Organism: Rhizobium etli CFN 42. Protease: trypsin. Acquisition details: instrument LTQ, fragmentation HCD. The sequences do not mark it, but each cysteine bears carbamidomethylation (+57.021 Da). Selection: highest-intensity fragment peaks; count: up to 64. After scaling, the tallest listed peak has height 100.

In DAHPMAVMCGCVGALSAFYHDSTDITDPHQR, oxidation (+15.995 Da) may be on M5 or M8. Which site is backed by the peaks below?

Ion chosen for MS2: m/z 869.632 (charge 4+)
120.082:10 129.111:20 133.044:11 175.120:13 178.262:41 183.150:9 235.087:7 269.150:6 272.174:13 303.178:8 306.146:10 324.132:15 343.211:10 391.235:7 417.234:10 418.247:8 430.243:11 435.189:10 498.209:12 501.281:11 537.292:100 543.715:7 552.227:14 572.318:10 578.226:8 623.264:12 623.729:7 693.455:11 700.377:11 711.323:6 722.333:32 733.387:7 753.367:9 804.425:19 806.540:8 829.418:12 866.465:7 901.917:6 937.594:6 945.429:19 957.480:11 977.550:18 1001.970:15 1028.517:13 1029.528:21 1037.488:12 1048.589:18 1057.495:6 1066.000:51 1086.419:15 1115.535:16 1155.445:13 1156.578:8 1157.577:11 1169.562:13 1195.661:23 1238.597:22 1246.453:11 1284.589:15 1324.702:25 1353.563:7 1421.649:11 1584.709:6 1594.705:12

The modification is on M8: DAHPMAVM[Oxidation]CGCVGALSAFYHDSTDITDPHQR. Ion evidence (b5 at 552.227, b6 at 623.264 and b7 at 722.333) fits M8, not M5.

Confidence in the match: 0.99
Fragment assignments:
* 120.082 = F immonium
* 133.044 = C(cam) immonium
* 175.120 = y1
* 269.150 = y4^2+
* 303.178 = y2
* 306.146 = internal SAF
* 324.132 = b3
* 435.189 = b8^2+
* 537.292 = y4
* 543.715 = b10^2+
* 552.227 = b5
* 623.264 = b6
* 623.729 = b11^2+
* 711.323 = y12^2+
* 722.333 = b7
* 753.367 = y6
* 901.917 = y15^2+
* 945.429 = y16^2+
* 1001.970 = y17^2+
* 1037.488 = y18^2+
* 1057.495 = y19-17^2+
* 1066.000 = y19^2+
* 1086.419 = b10
* 1115.535 = y20^2+
* 1169.562 = y10
* 1246.453 = b11
* 1284.589 = y11
* 1421.649 = y12
* 1584.709 = y13